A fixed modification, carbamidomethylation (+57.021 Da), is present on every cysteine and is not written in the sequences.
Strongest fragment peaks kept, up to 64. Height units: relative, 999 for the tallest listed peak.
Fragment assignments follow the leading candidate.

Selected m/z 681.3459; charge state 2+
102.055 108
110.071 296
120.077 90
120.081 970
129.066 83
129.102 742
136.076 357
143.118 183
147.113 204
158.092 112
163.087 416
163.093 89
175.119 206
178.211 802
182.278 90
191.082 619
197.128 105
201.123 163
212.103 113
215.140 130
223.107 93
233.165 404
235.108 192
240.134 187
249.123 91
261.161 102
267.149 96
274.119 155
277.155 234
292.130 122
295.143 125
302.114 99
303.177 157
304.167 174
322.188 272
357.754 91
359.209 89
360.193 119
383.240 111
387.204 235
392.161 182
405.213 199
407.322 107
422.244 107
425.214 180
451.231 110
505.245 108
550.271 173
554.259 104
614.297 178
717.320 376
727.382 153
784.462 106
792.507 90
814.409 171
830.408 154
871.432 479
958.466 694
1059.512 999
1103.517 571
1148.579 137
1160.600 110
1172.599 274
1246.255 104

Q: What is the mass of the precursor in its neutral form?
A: Subtract 1.00728 from the m/z and multiply the result by 2: 1360.677 Da.

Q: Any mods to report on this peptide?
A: Yes, it bears acetylation on the N-terminus.

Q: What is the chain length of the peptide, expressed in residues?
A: Residue count: 11.

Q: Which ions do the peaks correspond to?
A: y1+ at 175.119, y2+ at 322.188, y3+ at 451.231, y4+ at 614.297, y5+ at 727.382, y6+ at 814.409, y7+ at 871.432, y8+ at 958.466, y9+ at 1059.512, y10+ at 1172.599, y1-NH3+ at 158.092, imm. E at 102.055, imm. F at 120.081, imm. Y at 136.076

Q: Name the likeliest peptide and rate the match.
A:
#1 (+42.01)-FLTSGSLYEFR, probability 0.90

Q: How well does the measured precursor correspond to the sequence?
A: The mass error is +8.0 ppm, as the calculated m/z is 681.3404.

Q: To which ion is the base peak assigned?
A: m/z 1059.512 is due to y9+, that is, the last 9 residues (TSGSLYEFR), charge 1+.

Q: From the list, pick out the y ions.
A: y1, y2, y3, y4, y5, y6, y7, y8, y9 and y10.

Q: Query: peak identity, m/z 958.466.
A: m/z 958.466 is due to y8+, that is, the last 8 residues (SGSLYEFR), charge 1+.